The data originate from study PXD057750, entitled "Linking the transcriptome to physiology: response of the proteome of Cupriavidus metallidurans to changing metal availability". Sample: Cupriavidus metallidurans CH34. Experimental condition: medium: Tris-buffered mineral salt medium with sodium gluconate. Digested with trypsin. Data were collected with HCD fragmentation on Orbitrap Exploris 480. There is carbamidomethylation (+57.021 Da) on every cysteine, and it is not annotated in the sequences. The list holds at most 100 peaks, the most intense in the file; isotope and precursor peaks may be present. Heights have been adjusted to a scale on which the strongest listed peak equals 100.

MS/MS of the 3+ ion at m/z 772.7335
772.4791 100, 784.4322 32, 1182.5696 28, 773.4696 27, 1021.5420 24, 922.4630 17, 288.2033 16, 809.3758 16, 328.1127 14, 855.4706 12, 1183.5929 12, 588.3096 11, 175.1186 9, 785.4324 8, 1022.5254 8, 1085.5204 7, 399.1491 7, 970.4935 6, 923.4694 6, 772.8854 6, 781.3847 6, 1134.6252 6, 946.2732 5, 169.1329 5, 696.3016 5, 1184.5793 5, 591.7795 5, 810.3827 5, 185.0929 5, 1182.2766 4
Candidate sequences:
  LSEDHGGLLVLPDDAPVGQDIR [99%]
Modifications: none
Formula: C100H162N28O35
Mass error: +1.3 ppm
Explained intensity: 56%
Cleavages seen: 12 of 21
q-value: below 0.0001
Species: Cupriavidus metallidurans
Annotation:
  175.12 y1
  288.20 y2
  328.11 int. PDD
  399.15 int. PDDA
  588.31 y5
  696.30 b7
  781.38 a8
  784.43 y7
  785.43 y7 iso1
  809.38 b8
  810.38 b8 iso1
  855.47 y8
  922.46 b9
  923.47 b9 iso1
  970.49 y9
  1021.54 b10
  1085.52 y10
  1134.63 b11
  1182.57 y11